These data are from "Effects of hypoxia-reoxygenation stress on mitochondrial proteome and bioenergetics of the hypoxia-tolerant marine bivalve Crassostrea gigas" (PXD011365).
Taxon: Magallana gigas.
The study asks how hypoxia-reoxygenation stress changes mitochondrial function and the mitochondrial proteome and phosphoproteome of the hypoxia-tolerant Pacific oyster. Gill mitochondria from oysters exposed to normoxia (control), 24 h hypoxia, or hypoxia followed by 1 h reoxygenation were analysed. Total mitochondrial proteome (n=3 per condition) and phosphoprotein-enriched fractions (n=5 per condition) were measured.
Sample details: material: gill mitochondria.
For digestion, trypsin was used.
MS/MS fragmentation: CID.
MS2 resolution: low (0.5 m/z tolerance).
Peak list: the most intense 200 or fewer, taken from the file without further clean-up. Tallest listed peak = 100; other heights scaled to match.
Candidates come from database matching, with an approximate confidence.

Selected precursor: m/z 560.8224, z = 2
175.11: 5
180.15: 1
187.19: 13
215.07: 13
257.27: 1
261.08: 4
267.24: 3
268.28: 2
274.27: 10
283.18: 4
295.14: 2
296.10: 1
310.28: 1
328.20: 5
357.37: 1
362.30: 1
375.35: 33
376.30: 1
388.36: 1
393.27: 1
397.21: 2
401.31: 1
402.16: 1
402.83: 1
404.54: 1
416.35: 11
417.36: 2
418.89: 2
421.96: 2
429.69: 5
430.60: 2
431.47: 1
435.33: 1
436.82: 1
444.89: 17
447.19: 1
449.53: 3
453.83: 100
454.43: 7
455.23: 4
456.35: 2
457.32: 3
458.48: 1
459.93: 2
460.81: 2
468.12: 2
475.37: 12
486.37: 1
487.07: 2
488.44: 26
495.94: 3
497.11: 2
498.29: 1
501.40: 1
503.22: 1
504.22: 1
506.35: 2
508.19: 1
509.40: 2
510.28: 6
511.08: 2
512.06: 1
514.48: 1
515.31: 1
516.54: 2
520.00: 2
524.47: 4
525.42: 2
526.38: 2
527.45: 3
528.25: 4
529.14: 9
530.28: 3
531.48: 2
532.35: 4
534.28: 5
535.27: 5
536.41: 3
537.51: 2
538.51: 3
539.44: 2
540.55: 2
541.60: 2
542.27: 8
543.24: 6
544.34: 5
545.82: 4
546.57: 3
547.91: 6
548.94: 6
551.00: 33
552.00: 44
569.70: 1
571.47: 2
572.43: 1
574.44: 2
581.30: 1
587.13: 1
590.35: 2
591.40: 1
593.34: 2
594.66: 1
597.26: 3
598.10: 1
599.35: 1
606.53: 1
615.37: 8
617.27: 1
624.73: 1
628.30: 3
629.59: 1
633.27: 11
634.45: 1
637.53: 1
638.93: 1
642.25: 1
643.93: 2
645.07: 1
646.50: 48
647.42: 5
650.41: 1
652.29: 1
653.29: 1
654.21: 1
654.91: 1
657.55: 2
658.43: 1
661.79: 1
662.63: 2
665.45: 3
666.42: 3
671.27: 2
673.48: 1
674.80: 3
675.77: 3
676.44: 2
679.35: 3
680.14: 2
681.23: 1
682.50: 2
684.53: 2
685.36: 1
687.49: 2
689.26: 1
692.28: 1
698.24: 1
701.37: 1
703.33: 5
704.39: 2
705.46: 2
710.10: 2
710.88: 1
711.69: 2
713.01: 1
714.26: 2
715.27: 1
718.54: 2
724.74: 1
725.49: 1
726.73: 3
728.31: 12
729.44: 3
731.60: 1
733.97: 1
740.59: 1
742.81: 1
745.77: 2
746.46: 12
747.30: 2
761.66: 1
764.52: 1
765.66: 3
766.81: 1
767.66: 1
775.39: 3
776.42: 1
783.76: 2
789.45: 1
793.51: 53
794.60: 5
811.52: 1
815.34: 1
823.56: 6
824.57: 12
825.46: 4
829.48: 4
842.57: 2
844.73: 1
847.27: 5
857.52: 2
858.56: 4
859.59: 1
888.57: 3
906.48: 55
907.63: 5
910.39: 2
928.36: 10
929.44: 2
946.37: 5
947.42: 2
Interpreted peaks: 175.11 -> y1; 274.27 -> y2; 375.35 -> y3; 488.44 -> y4; 646.50 -> y6; 793.51 -> y7; 906.48 -> y8; 453.83 -> y8 2+; 215.07 -> b2; 475.37 -> b4; 633.27 -> b6; 746.46 -> b7; 888.57 -> y8-H2O; 444.89 -> y8-H2O 2+; 457.32 -> b4-H2O; 615.37 -> b6-H2O; 187.19 -> a2; 552.00 -> prec-H2O 2+; 376.30 -> y3 M+1; 458.48 -> b4-H2O M+1; 634.45 -> b6 M+1; 647.42 -> y6 M+1; 747.30 -> b7 M+1; 794.60 -> y7 M+1; 907.63 -> y8 M+1
Interpretation: TLLM[Oxidation]SALTVR (confidence 99%)
PTMs: oxidation on M4
Monoisotopic mass: 1119.6322 Da
Error: -1.7 ppm
Matched intensity: 52%
Backbone bonds with an ion: 7 of 9
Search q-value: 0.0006